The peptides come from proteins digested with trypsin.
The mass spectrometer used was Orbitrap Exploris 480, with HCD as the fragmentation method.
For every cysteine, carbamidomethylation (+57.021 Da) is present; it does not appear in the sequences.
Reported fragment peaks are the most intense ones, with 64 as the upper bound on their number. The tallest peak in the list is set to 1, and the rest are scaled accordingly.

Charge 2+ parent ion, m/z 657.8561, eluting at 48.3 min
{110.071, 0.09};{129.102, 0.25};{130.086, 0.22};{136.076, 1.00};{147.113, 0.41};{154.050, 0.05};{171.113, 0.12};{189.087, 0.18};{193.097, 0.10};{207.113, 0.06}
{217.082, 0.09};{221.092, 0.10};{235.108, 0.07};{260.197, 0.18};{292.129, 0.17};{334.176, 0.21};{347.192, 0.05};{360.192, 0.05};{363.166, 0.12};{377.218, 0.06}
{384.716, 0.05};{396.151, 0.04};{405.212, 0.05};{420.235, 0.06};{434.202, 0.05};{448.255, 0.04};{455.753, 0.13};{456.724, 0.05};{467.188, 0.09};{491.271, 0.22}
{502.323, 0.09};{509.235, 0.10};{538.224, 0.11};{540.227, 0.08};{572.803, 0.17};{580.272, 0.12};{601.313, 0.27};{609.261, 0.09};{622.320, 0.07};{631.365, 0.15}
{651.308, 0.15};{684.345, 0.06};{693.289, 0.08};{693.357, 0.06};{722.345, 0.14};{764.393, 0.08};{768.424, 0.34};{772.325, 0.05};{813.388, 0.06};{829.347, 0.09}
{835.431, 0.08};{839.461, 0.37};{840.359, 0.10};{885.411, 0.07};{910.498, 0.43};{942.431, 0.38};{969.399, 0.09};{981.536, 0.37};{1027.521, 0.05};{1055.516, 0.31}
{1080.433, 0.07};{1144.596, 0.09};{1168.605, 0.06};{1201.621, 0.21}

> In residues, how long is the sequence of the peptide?
Number of residues: 12.

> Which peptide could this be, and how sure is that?
IGYAAAHEEIIK
Estimated confidence: very high, 99%

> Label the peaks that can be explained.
{"immonium H": 110.07, "y1-H2O": 129.10, "y1-NH3": 130.09, "immonium Y": 136.08, "y1": 147.11, "b2": 171.11, "internal GY-CO": 193.10, "internal YA-CO": 207.11, "internal GY": 221.09, "internal YA": 235.11, "y2": 260.20, "internal GYA": 292.13, "b3": 334.18, "internal GYAA": 363.17, "a4": 377.22, "y6^2+": 384.72, "internal HEE": 396.15, "b4": 405.21, "y7^2+": 420.24, "y8^2+": 455.75, "internal AHEE": 467.19, "y9^2+": 491.27, "y4": 502.32, "internal HEEI": 509.24, "y10^2+": 572.80, "y11^2+": 601.31, "y5": 631.37, "b7": 684.35, "y6": 768.42, "b8": 813.39, "y7": 839.46, "y8": 910.50, "b9": 942.43, "y9": 981.54, "a10": 1027.52, "b10": 1055.52, "y10": 1144.60, "b11": 1168.61, "y11": 1201.62}

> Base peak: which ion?
Peak m/z 136.076 -> immonium Y: the immonium ion of tyrosine.

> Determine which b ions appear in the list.
b2, b3, b4, b7, b8, b9, b10 and b11.

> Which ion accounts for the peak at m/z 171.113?
The peak at m/z 171.113 is b2: the first 2 residues (IG), charge 1+.

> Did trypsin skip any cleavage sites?
No missed cleavages.